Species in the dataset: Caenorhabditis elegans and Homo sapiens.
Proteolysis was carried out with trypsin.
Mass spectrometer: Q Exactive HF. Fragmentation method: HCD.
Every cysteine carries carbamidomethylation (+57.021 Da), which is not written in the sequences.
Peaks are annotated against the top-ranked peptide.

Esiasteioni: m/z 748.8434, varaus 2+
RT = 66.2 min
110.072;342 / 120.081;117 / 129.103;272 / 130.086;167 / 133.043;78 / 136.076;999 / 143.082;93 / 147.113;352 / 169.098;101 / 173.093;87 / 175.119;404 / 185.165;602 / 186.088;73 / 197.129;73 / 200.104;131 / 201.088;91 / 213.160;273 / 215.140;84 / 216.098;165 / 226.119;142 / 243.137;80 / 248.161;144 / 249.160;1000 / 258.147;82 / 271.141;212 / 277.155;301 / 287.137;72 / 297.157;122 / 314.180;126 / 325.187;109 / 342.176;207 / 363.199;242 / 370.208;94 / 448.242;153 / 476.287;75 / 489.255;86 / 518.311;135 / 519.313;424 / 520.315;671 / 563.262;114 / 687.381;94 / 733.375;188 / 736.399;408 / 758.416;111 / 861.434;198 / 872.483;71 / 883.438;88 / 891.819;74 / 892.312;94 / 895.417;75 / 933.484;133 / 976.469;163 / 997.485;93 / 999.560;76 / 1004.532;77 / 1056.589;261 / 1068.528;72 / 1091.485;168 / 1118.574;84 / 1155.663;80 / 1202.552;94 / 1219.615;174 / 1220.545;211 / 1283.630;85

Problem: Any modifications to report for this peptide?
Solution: Yes. Modification entry: deamidation on N5.

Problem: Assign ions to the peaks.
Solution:
  129.103 y1-H2O
  130.086 y1-NH3
  136.076 imm Y
  147.113 y1
  186.088 internal GAG
  248.161 y2
  249.160 a2
  277.155 b2
  448.242 y4
  563.262 y5
  733.375 y7
  861.434 y9
  976.469 y10
  1091.485 y11
  1220.545 y12

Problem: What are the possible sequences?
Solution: {"YLEDN[+0.9840]GAGLDAETK": 0.99}

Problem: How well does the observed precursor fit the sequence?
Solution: The calculated m/z comes out at 748.8412, for an error of +2.9 ppm.